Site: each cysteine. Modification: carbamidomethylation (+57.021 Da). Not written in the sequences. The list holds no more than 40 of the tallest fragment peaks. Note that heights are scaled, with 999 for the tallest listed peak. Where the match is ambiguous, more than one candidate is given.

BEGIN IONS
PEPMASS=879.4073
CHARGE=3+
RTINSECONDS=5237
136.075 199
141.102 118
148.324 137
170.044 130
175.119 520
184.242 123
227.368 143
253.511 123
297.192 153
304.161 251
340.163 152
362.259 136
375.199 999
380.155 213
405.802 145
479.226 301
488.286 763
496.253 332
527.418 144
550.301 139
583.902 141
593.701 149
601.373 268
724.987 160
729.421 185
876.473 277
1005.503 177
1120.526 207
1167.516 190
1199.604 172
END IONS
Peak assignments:
y1: 175.119
y2: 304.161
y3: 375.199
y4: 488.286
y5: 601.373
y6: 729.421
y7: 876.473
y8: 1005.503
y9: 1120.526
b4: 340.163
b6: 496.253
b5-NH3: 380.155
b6-NH3: 479.226
immonium Y: 136.075
First choice: GNPAGVVLQGDDYTEDEM[Oxidation]QIIAER
Estimated confidence: 90%
Mods: oxidation on M18
Molecular formula: C110H174N30O43S
Theoretical neutral mass: 2635.2072 Da
Error: -2.7 ppm
Explained intensity: 68%
Cleavages seen: 11 of 23
Measured neutral mass: 2635.200 Da
Residues the ladder does not order: G1-A4, G5-V6, V7-E15

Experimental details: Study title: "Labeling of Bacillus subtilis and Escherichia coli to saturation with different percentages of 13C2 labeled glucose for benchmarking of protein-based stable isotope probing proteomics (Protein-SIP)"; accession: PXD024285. Species in the dataset: Escherichia coli and Bacillus subtilis subsp. subtilis 6051-HGW. Recorded for this sample: strain: ATCC 6051; material: cells; medium: Bacillus minimal medium with glucose; treatment: glucose-2-13C labeling; dose: 0% 13C2 glucose (natural abundance). Digestion was done with trypsin. Fragment spectra were generated by HCD and measured on Q Exactive Plus.